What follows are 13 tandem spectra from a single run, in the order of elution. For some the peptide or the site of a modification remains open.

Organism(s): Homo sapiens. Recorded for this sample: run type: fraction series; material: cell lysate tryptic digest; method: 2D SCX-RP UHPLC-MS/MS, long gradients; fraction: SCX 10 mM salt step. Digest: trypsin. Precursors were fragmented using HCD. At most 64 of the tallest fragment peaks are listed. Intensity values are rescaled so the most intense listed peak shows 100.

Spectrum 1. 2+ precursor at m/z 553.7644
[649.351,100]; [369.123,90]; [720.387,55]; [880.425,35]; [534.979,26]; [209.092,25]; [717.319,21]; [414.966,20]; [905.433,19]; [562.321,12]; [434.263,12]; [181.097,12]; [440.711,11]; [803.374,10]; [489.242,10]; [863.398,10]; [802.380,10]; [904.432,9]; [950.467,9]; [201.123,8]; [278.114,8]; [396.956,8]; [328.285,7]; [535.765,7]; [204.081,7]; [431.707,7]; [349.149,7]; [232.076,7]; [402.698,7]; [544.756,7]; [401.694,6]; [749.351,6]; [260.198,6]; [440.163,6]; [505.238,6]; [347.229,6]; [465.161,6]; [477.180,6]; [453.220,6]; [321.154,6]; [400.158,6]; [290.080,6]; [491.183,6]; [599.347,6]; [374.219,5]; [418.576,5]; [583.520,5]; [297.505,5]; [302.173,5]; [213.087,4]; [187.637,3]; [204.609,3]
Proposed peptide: Q(deam)PC(cam)ASQSSLK
Estimated probability: 90%
Other contenders: QPC(cam)ASQSSLK picked at isotope +1 - 5%
A deamidated peptide is hard to tell from a heavier isotope of the unmodified one.
Interpreted peaks, taking the likeliest candidate: int SL (201.123) | int C(cam)A-CO (204.081) | b2-H2O (209.092) | int C(cam)A (232.076) | y2 (260.198) | y3 (347.229) | b3-H2O (369.123) | y8-H2O^2 (431.707) | y4 (434.263) | b4-H2O (440.163) | y8^2 (440.711) | y9^2 (489.242) | prec-H2O^2 (544.756) | y5 (562.321) | y6 (649.351) | y7 (720.387) | y8-NH3 (863.398) | y8 (880.425)

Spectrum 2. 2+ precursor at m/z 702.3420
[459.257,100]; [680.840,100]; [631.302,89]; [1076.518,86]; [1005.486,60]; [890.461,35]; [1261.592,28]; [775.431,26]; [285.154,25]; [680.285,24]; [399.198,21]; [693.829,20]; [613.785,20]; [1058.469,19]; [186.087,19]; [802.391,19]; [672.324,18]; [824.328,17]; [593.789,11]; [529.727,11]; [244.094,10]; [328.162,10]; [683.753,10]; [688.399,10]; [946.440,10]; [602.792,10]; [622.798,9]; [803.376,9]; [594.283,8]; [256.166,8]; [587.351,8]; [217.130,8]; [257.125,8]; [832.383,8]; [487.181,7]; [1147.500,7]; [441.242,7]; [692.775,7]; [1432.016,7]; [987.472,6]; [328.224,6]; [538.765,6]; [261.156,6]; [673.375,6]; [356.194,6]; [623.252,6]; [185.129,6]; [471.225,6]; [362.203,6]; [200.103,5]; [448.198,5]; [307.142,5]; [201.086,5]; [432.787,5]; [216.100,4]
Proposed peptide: (carb)-VGQADDSTKPTNK
Estimated probability: 99%
Interpreted peaks: int GQ (186.087) | b2 (200.103) | int TN (216.100) | int GQA (257.125) | y2 (261.156) | b3 (328.162) | y3 (362.203) | b4 (399.198) | y4-H2O (441.242) | y4 (459.257) | y10^2 (538.765) | y5 (587.351) | y11-H2O^2 (593.789) | y11-NH3^2 (594.283) | y11^2 (602.792) | y12-NH3^2 (622.798) | y12^2 (631.302) | y6 (688.399) | prec-NH3^2 (693.829) | y7 (775.431) | y8 (890.461) | y9-H2O (987.472) | y9 (1005.486) | y10 (1076.518) | y12 (1261.592)

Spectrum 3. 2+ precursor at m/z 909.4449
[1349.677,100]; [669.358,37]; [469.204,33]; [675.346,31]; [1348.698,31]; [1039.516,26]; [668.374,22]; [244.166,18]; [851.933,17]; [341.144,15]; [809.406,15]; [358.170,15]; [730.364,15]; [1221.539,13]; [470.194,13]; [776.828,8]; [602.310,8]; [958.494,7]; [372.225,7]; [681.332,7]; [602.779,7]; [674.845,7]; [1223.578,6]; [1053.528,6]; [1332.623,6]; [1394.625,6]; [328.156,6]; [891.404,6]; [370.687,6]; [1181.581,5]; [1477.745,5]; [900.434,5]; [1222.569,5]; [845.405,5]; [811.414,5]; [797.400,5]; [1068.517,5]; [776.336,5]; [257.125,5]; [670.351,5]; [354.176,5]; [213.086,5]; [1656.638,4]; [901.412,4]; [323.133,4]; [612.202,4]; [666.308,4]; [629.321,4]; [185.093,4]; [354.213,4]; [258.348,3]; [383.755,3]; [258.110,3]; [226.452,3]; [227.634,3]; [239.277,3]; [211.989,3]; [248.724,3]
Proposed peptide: DPQQPAQQQQPAQ(deam)QPK
Estimated probability: 50%
Other contenders: DPQQPAQQ(deam)QQPAQQPK - 15%; DPQQPAQQQQ(deam)PAQQPK - 15%; DPQQPAQQQ(deam)QPAQQPK - 15%
These differ only in where the modification sits.
Interpreted peaks, taking the likeliest candidate: a2 (185.093) | b2 (213.086) | y2 (244.166) | int QQ (257.125) | int Q(deam)Q (258.110) | b3-H2O (323.133) | b3 (341.144) | int PQQ (354.176) | y3-H2O (354.213) | y3 (372.225) | b4 (469.204) | y6 (669.358) | y12^2 (675.346) | int PAQQQQ (681.332) | y7 (797.400) | y15^2 (851.933) | prec-H2O^2 (900.434) | y9 (1053.528) | y10 (1181.581) | y12 (1349.677) | y13 (1477.745)

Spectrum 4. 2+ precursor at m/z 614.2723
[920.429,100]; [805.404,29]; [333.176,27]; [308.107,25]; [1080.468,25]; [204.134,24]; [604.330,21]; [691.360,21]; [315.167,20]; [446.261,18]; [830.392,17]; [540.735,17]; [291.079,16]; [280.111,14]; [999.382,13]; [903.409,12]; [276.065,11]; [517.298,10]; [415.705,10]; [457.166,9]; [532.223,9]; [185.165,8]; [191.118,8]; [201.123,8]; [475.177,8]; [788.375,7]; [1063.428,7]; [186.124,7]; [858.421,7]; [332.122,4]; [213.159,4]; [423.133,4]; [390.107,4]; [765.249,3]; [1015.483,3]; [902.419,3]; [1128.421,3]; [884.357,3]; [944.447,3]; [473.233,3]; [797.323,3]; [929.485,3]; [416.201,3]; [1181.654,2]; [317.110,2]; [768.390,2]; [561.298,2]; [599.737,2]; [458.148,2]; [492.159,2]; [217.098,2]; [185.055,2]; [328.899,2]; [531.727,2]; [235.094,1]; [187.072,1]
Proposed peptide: FC(cam)DNSSAIQ(deam)GK
Estimated probability: 99%
Interpreted peaks: y2-H2O (186.124) | int Q(deam)G (187.072) | y2 (204.134) | int C(cam)D (276.065) | a2 (280.111) | b2 (308.107) | y3-H2O (315.167) | int DNS (317.110) | y3 (333.176) | int C(cam)DN (390.107) | b3 (423.133) | y4 (446.261) | y5 (517.298) | y10-H2O^2 (531.727) | y10-NH3^2 (532.223) | y10^2 (540.735) | y6 (604.330) | y7 (691.360) | b7-NH3 (765.249) | y8-NH3 (788.375) | y8 (805.404) | y9-H2O (902.419) | y9-NH3 (903.409) | y9 (920.429) | y10 (1080.468)

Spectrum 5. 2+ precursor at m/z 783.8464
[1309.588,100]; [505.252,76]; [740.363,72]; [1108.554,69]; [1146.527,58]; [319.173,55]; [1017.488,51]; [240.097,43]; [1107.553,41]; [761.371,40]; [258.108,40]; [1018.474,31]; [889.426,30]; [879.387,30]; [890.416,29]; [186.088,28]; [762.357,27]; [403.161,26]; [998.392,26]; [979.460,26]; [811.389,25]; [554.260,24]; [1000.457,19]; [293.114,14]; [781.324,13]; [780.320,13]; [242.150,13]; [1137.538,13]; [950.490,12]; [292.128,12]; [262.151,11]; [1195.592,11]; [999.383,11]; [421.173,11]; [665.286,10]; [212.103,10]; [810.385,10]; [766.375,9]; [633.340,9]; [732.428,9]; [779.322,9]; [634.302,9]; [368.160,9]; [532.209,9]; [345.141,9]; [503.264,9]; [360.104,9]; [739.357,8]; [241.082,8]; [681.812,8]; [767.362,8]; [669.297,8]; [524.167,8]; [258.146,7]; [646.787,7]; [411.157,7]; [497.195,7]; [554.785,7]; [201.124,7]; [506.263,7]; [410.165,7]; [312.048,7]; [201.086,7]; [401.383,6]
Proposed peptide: EQYQ(deam)QQQQWGSR
Estimated probability: 95%
Interpreted peaks: b2-H2O (240.097) | b2-NH3 (241.082) | b2 (258.108) | y2 (262.151) | int QY (292.128) | int YQ(deam) (293.114) | y3 (319.173) | b3-H2O (403.161) | b3 (421.173) | y4 (505.252) | b4-H2O (532.209) | y10-NH3^2 (646.787) | y6 (761.371) | y7 (889.426) | y8-NH3 (1000.457) | y8 (1017.488) | y9 (1146.527) | y10 (1309.588)

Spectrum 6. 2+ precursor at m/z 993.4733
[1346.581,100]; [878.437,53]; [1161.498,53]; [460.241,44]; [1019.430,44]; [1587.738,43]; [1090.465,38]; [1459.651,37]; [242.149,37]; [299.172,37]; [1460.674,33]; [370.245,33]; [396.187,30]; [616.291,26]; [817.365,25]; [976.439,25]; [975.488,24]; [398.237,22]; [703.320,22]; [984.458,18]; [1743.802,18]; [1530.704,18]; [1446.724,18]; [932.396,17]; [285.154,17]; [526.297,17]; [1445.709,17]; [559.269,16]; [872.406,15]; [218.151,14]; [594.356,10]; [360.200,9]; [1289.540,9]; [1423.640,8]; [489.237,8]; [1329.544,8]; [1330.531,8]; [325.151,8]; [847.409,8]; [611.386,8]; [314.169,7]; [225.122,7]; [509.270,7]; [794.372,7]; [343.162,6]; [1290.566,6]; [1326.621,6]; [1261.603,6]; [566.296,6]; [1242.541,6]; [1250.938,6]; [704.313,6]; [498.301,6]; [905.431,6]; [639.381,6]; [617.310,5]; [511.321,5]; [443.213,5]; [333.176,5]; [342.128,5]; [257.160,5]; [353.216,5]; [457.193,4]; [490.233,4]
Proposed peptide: LQGVGALGQAASDNSGPEDAK picked at isotope +1
Estimated probability: 90%
Interpreted peaks: y2 (218.151) | b2-NH3 (225.122) | b2 (242.149) | int QGV (285.154) | b3 (299.172) | y3 (333.176) | int PED (342.128) | a4 (370.245) | b4 (398.237) | a6 (498.301) | b6-NH3 (509.270) | b6 (526.297) | y5 (559.269) | a7 (611.386) | y6 (616.291) | b7 (639.381) | y7 (703.320) | y17^2 (794.372) | y8 (817.365) | y19^2 (872.406) | y9 (932.396) | prec-NH3^2 (984.458) | y10 (1019.430) | y11 (1090.465) | y12 (1161.498) | y13 (1289.540) | y14-NH3 (1329.544) | y14 (1346.581) | y15 (1459.651) | y16 (1530.704) | y17 (1587.738) | y19 (1743.802)

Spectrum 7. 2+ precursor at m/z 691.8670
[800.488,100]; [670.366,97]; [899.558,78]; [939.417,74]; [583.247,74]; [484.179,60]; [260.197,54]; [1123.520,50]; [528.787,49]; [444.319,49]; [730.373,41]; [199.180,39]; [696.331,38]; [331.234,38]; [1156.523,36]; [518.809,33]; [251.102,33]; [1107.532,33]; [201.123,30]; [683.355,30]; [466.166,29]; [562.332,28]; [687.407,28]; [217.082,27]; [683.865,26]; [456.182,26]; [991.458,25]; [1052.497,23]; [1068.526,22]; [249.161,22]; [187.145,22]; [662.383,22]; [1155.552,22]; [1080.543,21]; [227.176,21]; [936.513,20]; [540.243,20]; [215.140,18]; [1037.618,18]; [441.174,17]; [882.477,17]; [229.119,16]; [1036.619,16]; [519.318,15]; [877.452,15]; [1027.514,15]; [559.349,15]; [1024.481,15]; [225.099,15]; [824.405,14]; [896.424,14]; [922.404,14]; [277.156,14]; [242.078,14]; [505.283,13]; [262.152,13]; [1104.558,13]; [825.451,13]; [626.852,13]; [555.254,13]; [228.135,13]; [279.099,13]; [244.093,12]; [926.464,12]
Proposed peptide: (carb)-SESHVIQDIALK
Estimated probability: 99%
Interpreted peaks: int DI-CO (201.123) | int ES (217.082) | int SH (225.099) | int DI (229.119) | b2-H2O (242.078) | int QD (244.093) | y2 (260.197) | y3 (331.234) | y4 (444.319) | a4 (456.182) | b4-H2O (466.166) | b4 (484.179) | y9^2 (518.809) | a5 (555.254) | y5 (559.349) | y10^2 (562.332) | b5 (583.247) | y11^2 (626.852) | prec-NH3^2 (683.355) | y6 (687.407) | b6 (696.331) | y7 (800.488) | y8 (899.558) | b8-NH3 (922.404) | b8 (939.417) | y9 (1036.619) | y9 M+1 (1037.618) | b9 (1052.497)

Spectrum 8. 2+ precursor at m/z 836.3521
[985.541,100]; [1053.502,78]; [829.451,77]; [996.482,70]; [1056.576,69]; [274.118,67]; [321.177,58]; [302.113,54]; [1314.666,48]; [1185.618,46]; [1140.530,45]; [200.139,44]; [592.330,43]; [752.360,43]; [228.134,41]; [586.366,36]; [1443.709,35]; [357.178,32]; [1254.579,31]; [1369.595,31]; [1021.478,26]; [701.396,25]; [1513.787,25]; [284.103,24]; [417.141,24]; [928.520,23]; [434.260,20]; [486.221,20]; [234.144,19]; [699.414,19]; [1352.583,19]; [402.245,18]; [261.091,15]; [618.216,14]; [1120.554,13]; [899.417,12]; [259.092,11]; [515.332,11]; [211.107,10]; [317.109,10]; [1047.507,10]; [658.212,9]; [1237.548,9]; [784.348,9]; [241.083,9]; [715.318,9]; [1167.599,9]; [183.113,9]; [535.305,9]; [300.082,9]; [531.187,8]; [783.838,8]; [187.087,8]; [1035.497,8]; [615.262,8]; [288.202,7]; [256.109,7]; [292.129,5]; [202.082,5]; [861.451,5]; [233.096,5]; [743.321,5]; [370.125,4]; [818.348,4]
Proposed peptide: DWDNSGPFC(cam)GTISSK picked at isotope +1
Estimated probability: 90%
Interpreted peaks: int NS (202.082) | y2 (234.144) | a2 (274.118) | b2-H2O (284.103) | b2 (302.113) | int DNS (317.109) | y3 (321.177) | b3 (417.141) | y4 (434.260) | b4 (531.187) | y5 (535.305) | y6 (592.330) | b5 (618.216) | b6-NH3 (658.212) | y7 (752.360) | y9 (996.482) | y10-H2O (1035.497) | y10 (1053.502) | y11 (1140.530) | y12-NH3 (1237.548) | y12 (1254.579) | y13-NH3 (1352.583) | y13 (1369.595)

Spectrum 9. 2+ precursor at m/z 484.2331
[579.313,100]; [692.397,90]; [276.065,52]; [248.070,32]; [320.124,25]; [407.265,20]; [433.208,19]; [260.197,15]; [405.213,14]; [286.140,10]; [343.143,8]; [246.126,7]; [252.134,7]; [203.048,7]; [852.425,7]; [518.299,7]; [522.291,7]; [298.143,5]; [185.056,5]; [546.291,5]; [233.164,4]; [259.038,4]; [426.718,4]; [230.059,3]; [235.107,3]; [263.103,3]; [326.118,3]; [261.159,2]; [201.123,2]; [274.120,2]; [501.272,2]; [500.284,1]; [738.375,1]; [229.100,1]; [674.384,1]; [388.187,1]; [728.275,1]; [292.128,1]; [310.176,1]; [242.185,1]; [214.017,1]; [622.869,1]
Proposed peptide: N(deam)C(cam)IGDFLK
Estimated probability: 99%
Interpreted peaks: int FL-CO (233.164) | int DF-CO (235.107) | y2-H2O (242.185) | int C(cam)I-CO (246.126) | a2 (248.070) | b2-NH3 (259.038) | y2 (260.197) | int FL (261.159) | int DF (263.103) | int C(cam)I (274.120) | b2 (276.065) | int IGD (286.140) | int GDF (320.124) | y3 (407.265) | y7^2 (426.718) | int IGDF (433.208) | y4 (522.291) | y5 (579.313) | y6-H2O (674.384) | y6 (692.397) | y7 (852.425)

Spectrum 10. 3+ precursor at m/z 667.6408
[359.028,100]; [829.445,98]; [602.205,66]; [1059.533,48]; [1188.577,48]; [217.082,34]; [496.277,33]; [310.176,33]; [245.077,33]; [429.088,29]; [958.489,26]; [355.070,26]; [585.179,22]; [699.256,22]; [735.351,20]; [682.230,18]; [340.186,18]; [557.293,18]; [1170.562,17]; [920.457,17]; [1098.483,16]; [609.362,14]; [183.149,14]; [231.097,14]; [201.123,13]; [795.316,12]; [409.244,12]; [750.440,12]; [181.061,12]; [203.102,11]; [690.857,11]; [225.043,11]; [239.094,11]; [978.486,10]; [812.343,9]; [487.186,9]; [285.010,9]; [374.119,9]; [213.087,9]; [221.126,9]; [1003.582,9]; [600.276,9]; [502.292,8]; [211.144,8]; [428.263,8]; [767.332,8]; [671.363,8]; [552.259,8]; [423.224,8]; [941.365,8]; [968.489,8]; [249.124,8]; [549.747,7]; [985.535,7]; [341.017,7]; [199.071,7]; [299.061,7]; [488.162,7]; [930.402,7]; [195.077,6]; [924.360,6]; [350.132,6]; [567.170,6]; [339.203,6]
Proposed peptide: DEENNPLETEYGLSVYK picked at isotope +1
Estimated probability: 90%
Interpreted peaks: int PL-CO (183.149) | int LS (201.123) | int ET-CO (203.102) | int PL (211.144) | int ET-H2O (213.087) | a2 (217.082) | int ET (231.097) | b2 (245.077) | y2 (310.176) | int PLE (340.186) | int EYG (350.132) | b3 (374.119) | y3 (409.244) | b4 (488.162) | y4 (496.277) | b5-NH3 (585.179) | b5 (602.205) | y5 (609.362) | b6-NH3 (682.230) | y12-H2O^2 (690.857) | b6 (699.256) | b7-NH3 (795.316) | b7 (812.343) | y7 (829.445) | b8-NH3 (924.360) | y8 (958.489) | y9 (1059.533) | y10-H2O (1170.562) | y10 (1188.577)

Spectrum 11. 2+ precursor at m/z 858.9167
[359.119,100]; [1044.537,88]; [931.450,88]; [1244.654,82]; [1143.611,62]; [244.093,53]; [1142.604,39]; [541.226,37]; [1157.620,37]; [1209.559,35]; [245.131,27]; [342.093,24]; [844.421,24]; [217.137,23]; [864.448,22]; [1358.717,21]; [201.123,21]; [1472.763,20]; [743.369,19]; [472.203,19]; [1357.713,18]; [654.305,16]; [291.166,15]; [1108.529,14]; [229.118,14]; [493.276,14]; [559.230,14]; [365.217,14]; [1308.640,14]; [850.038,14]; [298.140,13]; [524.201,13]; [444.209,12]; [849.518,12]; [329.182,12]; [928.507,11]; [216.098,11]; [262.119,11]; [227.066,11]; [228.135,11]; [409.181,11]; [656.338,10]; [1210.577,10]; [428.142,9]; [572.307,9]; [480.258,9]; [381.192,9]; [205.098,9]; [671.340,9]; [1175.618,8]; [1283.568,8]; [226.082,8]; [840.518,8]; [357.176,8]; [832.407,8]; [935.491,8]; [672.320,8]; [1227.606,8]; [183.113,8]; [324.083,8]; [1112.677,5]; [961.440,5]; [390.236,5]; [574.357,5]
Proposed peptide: DQDLSILSTSYQFAK picked at isotope +1
Estimated probability: 90%
Interpreted peaks: y2-NH3 (201.123) | a2 (216.098) | b2-H2O (226.082) | b2-NH3 (227.066) | int DL (229.118) | b2 (244.093) | b3-NH3 (342.093) | int QDL (357.176) | b3 (359.119) | y3 (365.217) | a4 (444.209) | b4 (472.203) | y4 (493.276) | b5-H2O (541.226) | b5 (559.230) | b6-H2O (654.305) | y5 (656.338) | b6 (672.320) | y6 (743.369) | y7 (844.421) | y8 (931.450) | y9 (1044.537) | y10 (1157.620) | y11 (1244.654) | y13 (1472.763)

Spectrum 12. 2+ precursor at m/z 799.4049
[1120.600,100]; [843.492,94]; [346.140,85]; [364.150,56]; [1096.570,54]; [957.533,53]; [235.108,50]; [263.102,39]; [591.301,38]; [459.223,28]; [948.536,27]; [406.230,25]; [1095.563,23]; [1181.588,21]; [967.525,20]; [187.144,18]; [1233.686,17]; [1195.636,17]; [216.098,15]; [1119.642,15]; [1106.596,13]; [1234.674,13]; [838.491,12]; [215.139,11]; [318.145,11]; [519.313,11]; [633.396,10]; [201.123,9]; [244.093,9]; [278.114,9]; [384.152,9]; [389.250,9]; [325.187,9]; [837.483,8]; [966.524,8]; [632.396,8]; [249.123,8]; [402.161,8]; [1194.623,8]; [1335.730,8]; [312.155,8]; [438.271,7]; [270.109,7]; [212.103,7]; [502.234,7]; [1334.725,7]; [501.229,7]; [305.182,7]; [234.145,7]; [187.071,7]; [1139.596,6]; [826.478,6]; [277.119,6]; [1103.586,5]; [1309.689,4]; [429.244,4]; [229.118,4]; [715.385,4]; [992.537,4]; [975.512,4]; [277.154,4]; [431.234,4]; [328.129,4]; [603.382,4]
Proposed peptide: DFTIYNPNLLTASK picked at isotope +1
Estimated probability: 90%
Interpreted peaks: int TI-CO (187.144) | int NP (212.103) | int TI (215.139) | y2 (234.145) | a2 (235.108) | int FT (249.123) | b2 (263.102) | int IY (277.154) | int YN (278.114) | y3 (305.182) | int PNL (325.187) | b3-H2O (346.140) | b3 (364.150) | y4 (406.230) | int PNLL (438.271) | b4-H2O (459.223) | y5 (519.313) | y6 (632.396) | y6 M+1 (633.396) | y8 (843.492) | y9 (957.533) | y10 (1120.600) | y11 (1233.686) | y12 (1334.725) | y12 M+1 (1335.730)

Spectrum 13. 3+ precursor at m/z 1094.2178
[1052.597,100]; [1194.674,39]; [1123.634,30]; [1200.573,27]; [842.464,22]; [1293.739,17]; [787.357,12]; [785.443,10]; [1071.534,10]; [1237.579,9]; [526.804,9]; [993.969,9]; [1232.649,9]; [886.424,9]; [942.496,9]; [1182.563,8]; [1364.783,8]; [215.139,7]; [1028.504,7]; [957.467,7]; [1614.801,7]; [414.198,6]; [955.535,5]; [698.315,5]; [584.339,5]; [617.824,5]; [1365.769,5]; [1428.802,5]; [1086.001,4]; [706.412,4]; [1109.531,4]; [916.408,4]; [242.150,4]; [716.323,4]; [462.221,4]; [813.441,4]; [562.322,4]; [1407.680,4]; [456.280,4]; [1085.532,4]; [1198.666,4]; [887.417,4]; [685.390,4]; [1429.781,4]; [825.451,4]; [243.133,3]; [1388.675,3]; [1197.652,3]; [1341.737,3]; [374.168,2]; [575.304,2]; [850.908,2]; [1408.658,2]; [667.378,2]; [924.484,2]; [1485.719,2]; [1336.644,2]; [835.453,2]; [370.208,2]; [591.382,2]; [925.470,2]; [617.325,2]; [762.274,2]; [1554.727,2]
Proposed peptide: TLLQQTQEEEPSTQSSQAVAAPLGPLLDEAK picked at isotope +1
Estimated probability: 75%
Other contenders: TLLQQTQEEEPSTQSSQ(deam)AVAAPLGPLLDEAK - 10%; TLLQQTQEEEPSTQ(deam)SSQAVAAPLGPLLDEAK - 5%
Interpreted peaks, taking the likeliest candidate: b2 (215.139) | int LQ (242.150) | int LQQ (370.208) | int SSQA (374.168) | int PSTQ (414.198) | b4 (456.280) | y4 (462.221) | y10^2 (526.804) | y11^2 (562.322) | y5 (575.304) | b5 (584.339) | b6-H2O (667.378) | b6 (685.390) | y7 (785.443) | b7 (813.441) | y8 (842.464) | b8-H2O (924.484) | b8-NH3 (925.470) | b8 (942.496) | y9 (955.535) | y10 (1052.597) | b9 (1071.534) | y11 (1123.634) | b10-H2O (1182.563) | y12 (1194.674) | b10 (1200.573) | y13 (1293.739) | y14 (1364.783) | b13 (1485.719)